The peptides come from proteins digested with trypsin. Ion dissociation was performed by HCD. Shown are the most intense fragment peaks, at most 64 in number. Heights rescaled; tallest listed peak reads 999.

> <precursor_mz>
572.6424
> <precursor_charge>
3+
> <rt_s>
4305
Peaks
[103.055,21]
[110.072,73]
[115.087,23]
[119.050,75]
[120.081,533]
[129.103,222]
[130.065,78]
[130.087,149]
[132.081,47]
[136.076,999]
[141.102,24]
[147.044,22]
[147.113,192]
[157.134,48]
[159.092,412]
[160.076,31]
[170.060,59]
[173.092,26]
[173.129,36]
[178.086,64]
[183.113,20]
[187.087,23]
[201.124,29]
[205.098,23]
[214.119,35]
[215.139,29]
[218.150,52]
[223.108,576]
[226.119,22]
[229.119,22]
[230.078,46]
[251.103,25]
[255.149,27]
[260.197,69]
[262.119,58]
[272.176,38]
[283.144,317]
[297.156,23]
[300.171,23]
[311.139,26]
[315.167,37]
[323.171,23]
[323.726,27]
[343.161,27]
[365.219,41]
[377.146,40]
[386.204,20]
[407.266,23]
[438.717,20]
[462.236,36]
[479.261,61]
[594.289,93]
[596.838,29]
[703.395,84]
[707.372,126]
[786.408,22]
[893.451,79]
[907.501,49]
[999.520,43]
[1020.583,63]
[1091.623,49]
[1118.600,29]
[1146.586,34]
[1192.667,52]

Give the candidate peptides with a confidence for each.
#1 YFGGVTALSREQFLK (prob. 99%)

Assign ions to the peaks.
imm F at 120.081 | y1-18 at 129.103 | y1-17 at 130.087 | imm Y at 136.076 | y1 at 147.113 | int TA at 173.092 | int VT-28 at 173.129 | int VT-18 at 183.113 | int VT at 201.124 | int FG at 205.098 | int GGV at 214.119 | y2 at 260.197 | int FGG at 262.119 | a2 at 283.144 | b2 at 311.139 | int GGVT at 315.167 | y3 at 407.266 | y10^2 at 596.838 | y13^2 at 703.395 | y7 at 907.501 | y8 at 1020.583 | y9 at 1091.623 | y10 at 1192.667
Further peaks fit a co-eluting peptide: SYWLDNFAK [z=2] - y2 at 218.150 | b2 at 251.103 | y3 at 365.219 | y4 at 479.261 | y5 at 594.289 | y6 at 707.372 | y7 at 893.451